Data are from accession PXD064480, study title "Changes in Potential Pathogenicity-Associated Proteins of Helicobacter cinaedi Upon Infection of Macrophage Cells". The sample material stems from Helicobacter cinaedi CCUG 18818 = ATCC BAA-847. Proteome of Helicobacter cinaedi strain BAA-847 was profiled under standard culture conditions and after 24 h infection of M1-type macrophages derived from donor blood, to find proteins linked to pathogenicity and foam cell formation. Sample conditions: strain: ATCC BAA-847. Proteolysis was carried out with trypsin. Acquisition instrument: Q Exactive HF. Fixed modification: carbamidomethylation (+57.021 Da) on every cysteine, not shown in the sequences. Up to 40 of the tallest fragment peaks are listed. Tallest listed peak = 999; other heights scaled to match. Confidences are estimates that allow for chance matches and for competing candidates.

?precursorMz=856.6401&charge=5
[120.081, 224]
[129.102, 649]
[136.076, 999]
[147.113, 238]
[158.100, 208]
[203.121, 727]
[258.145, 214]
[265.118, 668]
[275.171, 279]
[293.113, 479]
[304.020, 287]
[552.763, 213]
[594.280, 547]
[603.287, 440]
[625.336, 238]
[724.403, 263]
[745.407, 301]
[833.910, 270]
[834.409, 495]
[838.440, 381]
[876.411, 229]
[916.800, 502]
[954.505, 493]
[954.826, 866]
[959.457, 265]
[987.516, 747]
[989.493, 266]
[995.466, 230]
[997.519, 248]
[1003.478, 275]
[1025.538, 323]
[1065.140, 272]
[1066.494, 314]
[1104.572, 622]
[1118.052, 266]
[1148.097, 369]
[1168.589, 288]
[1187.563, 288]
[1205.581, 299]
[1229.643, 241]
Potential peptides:
1. YEDGKPVSIDTIVISTQHSPETQQSHLKDSVIEEIVQK selected as M+1 [70%]
2. YEDGKPVSIDTIVISTQ[Deamidated]HSPETQQSHLKDSVIEEIVQK [15%]
3. other [15%]
Deamidation and a 13C precursor both add about 1 Da.
From protein: S-adenosylmethionine synthase (metK, A0AAI8QG96)
Neutral mass: 4278.164 Da (M+1 peak)
Assigned peaks (first sequence): 136.076 -> immonium Y | 987.516 -> y26+++ | 265.118 -> a2+ | 129.102 -> y1-H2O+ | 1104.572 -> y19++ | 594.280 -> b11-H2O++ | 916.800 -> y24+++ | 954.505 -> y25+++ | 293.113 -> b2+ | 603.287 -> b11++ | 1148.097 -> y20++ | 745.407 -> y6+ | 1205.581 -> b11+ | 1187.563 -> b11-H2O+ | 275.171 -> y2+ | 989.493 -> b9+ | 147.113 -> y1+ | 876.411 -> b8+ | 258.145 -> y2-NH3+ | 552.763 -> b10++